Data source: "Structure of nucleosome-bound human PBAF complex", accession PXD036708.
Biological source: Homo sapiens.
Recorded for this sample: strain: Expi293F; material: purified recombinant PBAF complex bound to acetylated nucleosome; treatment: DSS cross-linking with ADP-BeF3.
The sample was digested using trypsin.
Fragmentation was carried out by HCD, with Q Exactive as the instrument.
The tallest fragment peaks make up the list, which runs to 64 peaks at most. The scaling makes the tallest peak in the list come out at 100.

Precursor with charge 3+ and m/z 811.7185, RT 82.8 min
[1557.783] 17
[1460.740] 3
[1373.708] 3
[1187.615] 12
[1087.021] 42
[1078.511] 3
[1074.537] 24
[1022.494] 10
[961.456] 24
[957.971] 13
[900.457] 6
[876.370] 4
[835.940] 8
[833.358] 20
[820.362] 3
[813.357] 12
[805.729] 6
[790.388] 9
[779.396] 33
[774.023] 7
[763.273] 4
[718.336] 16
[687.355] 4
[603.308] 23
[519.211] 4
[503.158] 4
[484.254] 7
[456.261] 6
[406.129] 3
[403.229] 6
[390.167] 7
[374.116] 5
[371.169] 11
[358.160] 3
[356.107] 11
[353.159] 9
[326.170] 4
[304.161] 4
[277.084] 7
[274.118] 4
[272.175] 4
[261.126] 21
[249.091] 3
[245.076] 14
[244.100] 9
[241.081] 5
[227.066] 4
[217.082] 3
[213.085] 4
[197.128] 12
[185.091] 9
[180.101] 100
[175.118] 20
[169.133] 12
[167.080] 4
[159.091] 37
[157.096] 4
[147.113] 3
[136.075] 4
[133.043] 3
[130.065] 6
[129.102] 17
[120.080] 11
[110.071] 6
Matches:
* LM(ox)EEDELPSWIIKDDAEVER - very high
Modified residues: oxidation on M2 | Calculated monoisotopic mass: 2432.1417 Da | Mass error: -3.3 ppm | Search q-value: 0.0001 | Neutral mass: 2432.134 Da | Residues the ladder does not order: A16-E17
Interpreted peaks:
1087.021: y18++
159.091: immonium W
779.396: y13++
1074.537: y9
961.456: y8
603.308: y5
261.126: b2
175.118: y1
833.358: y7
1557.783: y13
718.336: y6
245.076: int. ED
957.971: y16++
197.128: b2-CH4SO
1187.615: y10
371.169: int. PSW
356.107: int. EED-H2O
1022.494: y17++
790.388: precursor-CH4SO+++
353.159: int. PSW-H2O
185.091: int. PS
835.940: y14++
390.167: b3
774.023: y19+++
484.254: int. LPSW
277.084: int. M(ox)E
403.229: y3
900.457: y15++
374.116: int. EED
274.118: int. SW
326.170: b3-CH4SO
519.211: b4
167.080: int. PS-H2O
157.096: int. PS-CO
503.158: int. EEDE
227.066: int. ED-H2O
763.273: b6
876.370: b7
304.161: y2
687.355: y11++
1460.740: y12
217.082: int. ED-CO
406.129: int. M(ox)EE
1373.708: y11
249.091: int. M(ox)E-CO
1078.511: y18-NH3++
358.160: int. DEL